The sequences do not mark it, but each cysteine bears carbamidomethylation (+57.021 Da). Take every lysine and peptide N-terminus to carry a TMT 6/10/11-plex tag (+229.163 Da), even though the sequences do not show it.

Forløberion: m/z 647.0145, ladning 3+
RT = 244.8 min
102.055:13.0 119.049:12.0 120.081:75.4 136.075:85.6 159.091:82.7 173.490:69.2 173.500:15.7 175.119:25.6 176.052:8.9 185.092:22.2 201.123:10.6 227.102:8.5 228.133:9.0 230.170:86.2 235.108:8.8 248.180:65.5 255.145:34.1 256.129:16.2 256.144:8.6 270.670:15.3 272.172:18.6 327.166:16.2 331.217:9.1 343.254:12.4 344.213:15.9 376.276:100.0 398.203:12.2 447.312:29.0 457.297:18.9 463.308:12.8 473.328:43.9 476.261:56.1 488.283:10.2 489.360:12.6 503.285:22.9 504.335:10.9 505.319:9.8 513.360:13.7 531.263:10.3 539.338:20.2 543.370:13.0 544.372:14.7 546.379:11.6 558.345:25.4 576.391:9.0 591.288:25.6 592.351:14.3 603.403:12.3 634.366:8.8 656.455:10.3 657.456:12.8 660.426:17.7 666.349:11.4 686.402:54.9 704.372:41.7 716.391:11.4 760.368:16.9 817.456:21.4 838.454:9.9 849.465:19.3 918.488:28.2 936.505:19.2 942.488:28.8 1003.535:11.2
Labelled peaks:
imm F: 120.081
imm Y: 136.075
imm W: 159.091
y1+: 175.119
tag ion: 230.170
y2-NH3+: 255.145
y2+: 272.172
b1+: 344.213
b2+: 457.297
y4+: 476.261
b3+: 558.345
y5+: 591.288
b4+: 686.402
y6+: 704.372
y7+: 817.456
b5+: 849.465
b6-H2O+: 918.488
b6+: 936.505
y8+: 1003.535
Proposed peptide: NLTQYSWLLDGFPR (confident)
Mods: only the fixed ones
Elemental formula: C88[13C]4H136N21[15N]O24
Theoretical neutral mass: 1938.0202 Da
Precursor mass error: +0.7 ppm
Intensity explained: 47%
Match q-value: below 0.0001
Precursor neutral mass: 1938.022 Da
Order not fixed by the main ion series: G11-F12

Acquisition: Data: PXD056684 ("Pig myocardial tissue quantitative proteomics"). Sample: Sus scrofa domesticus. The sample: strain: Large White; material: myocardial tissue. Peptides were generated by digestion with trypsin. Instrument: Orbitrap Fusion (fragmentation by HCD).